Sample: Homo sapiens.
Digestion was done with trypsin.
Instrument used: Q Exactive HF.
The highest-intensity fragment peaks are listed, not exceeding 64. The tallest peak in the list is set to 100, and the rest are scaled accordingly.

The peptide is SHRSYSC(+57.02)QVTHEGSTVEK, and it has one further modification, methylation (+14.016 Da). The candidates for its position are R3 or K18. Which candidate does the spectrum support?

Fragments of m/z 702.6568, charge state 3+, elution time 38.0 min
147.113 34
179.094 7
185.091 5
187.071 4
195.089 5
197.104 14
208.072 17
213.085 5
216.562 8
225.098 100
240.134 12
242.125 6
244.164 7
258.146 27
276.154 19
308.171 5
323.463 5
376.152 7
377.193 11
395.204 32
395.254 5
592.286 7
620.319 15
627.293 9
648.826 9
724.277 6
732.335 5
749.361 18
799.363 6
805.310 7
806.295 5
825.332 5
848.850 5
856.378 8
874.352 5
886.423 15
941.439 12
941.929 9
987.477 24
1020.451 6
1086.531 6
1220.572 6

Compatible with y1 at 147.113, y2 at 276.154 and y9 at 987.477: R3. Not compatible: K18. The position is R3, as in SHR(+14.02)SYSC(+57.02)QVTHEGSTVEK.

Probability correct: 85%
Peak identities:
* 147.113 = y1
* 276.154 = y2
* 620.319 = y6
* 749.361 = y7
* 886.423 = y8
* 987.477 = y9
* 1086.531 = y10
* 856.378 = y15²⁺
* 941.439 = y16²⁺
* 225.098 = b2
* 732.335 = b6
* 1020.451 = b8
* 258.146 = y2-H2O
* 627.293 = b5-H2O
* 874.352 = b7-H2O
* 197.104 = a2
* 187.071 = int EG